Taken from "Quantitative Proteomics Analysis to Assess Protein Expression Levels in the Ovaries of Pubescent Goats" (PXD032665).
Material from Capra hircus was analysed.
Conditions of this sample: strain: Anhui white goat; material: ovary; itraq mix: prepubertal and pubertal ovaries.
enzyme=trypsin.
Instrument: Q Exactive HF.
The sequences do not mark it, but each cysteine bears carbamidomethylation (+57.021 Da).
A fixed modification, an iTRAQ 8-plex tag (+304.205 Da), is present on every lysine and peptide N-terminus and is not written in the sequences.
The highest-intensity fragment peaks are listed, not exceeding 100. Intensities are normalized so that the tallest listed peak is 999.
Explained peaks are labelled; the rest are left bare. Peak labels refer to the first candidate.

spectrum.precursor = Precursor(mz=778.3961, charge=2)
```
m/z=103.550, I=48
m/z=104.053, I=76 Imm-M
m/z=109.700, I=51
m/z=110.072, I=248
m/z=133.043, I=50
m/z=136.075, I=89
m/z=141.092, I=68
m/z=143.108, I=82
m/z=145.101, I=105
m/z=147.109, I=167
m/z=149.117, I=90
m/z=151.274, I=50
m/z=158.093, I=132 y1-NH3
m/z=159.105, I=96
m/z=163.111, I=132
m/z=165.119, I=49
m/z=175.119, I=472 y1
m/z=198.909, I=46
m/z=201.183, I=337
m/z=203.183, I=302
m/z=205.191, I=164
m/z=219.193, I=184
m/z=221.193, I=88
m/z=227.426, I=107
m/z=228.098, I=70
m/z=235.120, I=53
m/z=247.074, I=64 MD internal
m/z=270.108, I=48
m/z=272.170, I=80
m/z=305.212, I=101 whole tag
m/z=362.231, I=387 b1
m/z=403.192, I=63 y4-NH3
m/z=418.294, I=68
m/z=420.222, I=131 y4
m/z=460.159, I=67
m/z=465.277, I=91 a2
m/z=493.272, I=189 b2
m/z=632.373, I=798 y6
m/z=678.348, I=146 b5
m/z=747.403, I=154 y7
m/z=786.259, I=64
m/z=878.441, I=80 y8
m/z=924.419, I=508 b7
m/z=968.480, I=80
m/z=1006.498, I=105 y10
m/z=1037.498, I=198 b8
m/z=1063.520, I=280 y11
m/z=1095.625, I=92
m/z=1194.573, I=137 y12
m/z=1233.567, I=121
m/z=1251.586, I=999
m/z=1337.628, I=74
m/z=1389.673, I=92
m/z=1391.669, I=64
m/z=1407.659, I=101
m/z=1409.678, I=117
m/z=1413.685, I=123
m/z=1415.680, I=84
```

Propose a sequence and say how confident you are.
* GMGGAMDLVSSAR: 0.99

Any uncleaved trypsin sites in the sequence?
None present.